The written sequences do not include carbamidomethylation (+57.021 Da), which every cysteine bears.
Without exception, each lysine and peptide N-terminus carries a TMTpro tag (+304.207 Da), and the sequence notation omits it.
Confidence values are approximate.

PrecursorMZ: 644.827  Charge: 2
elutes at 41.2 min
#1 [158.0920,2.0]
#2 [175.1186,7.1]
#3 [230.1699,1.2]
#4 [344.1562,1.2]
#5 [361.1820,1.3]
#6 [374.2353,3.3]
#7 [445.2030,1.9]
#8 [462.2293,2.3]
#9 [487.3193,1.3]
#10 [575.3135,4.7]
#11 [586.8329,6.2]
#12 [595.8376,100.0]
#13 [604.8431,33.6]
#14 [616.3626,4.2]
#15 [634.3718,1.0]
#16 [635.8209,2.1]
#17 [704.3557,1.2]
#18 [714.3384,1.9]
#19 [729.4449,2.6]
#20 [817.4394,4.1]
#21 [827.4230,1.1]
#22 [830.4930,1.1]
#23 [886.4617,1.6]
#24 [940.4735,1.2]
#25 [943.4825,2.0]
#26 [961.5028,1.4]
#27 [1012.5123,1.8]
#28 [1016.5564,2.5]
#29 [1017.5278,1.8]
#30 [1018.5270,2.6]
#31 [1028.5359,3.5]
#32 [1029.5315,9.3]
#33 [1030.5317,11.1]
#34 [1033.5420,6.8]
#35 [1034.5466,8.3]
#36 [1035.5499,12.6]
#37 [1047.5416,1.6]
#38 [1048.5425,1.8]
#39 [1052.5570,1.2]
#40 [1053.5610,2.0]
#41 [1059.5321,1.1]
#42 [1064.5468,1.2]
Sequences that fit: {"S[Phospho]LEITGER": "99%"}
Calculated monoisotopic mass: 1287.6396 Da
Backbone bonds with an ion: 6 of 7
Protein match: Zinc finger CCCH domain-containing protein 13 (ZC3H13, Q5T200)
Position in protein: 1240-1247
Taxon: Homo sapiens
Measured neutral mass: 1287.639 Da
Order taken from the database: G6-E7
Explained peaks: 158.09 = y1-NH3, 175.12 = y1, 344.16 = y3-NH3, 361.18 = y3, 445.20 = y4-NH3, 462.23 = y4, 487.32 = b2-H3PO4, 575.31 = y5, 595.84 = prec-H3PO4++, 616.36 = b3-H3PO4, 635.82 = prec-H2O++, 704.36 = y6, 714.34 = b3, 729.44 = b4-H3PO4, 817.44 = y7, 827.42 = b4, 830.49 = b5-H3PO4, 1016.56 = b7-H3PO4

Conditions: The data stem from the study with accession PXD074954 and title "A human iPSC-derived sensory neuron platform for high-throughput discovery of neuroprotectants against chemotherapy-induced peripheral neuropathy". Sample origin: Homo sapiens. The study builds a human iPSC-derived sensory neuron model of paclitaxel-induced axon degeneration and screens kinase inhibitors for neuroprotection, identifying STE20 kinases (MAP4K4, MINK1, TNIK) as targets. This dataset holds the 24 high-pH reversed-phase fractions of one TMTpro 18plex phosphoproteome multiplex, in which the compared conditions are mixed within each run. Proteolytic enzyme: trypsin. Instrument and fragmentation method: Orbitrap Ascend, HCD.